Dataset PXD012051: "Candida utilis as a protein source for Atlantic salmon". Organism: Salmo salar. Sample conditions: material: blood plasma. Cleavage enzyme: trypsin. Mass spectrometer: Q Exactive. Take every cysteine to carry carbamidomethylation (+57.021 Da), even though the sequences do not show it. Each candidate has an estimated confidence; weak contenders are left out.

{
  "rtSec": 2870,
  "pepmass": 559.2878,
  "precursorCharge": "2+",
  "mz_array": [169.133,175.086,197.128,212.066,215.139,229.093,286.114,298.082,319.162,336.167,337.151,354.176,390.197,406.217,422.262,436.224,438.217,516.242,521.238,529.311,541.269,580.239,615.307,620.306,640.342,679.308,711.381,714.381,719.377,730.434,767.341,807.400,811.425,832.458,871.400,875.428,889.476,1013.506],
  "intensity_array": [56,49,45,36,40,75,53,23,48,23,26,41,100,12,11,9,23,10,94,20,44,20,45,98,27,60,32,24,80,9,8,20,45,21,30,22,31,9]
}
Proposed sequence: NNGLVVMAGDK - near certain
Chemical formula: C46H80N14O16S
Mass error: +1.2 ppm
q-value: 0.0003
Observed mass: 1116.561 Da
Order not fixed by the main ion series: G9-K11
Peak labels:
  212.066 b2-NH3
  229.093 b2
  286.114 b3
  319.162 y3
  390.197 y4
  521.238 y5
  620.306 y6
  719.377 y7
  832.458 y8
  889.476 y9